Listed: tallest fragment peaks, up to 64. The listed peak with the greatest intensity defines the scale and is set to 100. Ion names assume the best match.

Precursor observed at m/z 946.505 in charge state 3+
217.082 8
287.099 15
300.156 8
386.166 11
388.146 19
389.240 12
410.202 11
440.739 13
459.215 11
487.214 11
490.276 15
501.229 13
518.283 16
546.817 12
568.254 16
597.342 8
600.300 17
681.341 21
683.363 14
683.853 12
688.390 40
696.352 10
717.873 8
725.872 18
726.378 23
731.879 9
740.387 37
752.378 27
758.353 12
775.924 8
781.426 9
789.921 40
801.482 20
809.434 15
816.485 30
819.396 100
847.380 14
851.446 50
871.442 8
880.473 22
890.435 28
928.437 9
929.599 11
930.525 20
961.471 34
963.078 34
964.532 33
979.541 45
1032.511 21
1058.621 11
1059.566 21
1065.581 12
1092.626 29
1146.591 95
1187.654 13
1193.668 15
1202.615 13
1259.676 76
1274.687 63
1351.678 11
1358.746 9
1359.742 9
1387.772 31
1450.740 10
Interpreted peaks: {"y3 +LEK": 389.240, "y4 +E": 518.283, "y6 +GL": 688.390, "y8 +EI": 930.525, "y9 +E": 1059.566, "y10 +S": 1146.591, "y11 +I": 1259.676, "y12 +V": 1358.746, "b6": 696.352, "b7 +I": 809.434, "b8 +A": 880.473, "b8^2": 440.739, "b9 +V": 979.541, "b9^2": 490.276, "b10 +L": 1092.626, "b10^2": 546.817, "b11 +T": 1193.668, "b11^2": 597.342, "b13^2 +N(deam)G": 683.363, "b14^2 +N": 740.387, "b15^2 +V": 789.921, "b14-NH3^2": 731.879, "internal TN(deam)": 217.082, "internal N(deam)GN": 287.099, "internal DIA": 300.156, "internal N(deam)GNV": 386.166, "internal TN(deam)GN": 388.146, "internal ISEE": 459.215, "b13^2+i": 683.853, "y12+i": 1359.742}
Interpretation: KAMLHDIAVLTN(deam)GNVISEEIGLELEK, 90%
Modified residues: deamidation on N12; Elemental formula: C124H209N31O42S; Calculated mass: 2836.4892 Da; Explained intensity: 47%; Cleavages seen: 15 of 25; Source protein: Chaperonin GroEL (groEL, Q7MAZ7); Species: Photorhabdus laumondii; Order not shown by the fragments: K1-D6, N12-G13, E19-I20, G21-L22, L24-K26

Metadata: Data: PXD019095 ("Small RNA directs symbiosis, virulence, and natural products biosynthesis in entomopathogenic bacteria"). The origin of the sample is Photorhabdus laumondii. Digestion enzyme: trypsin. Instrument = Q Exactive.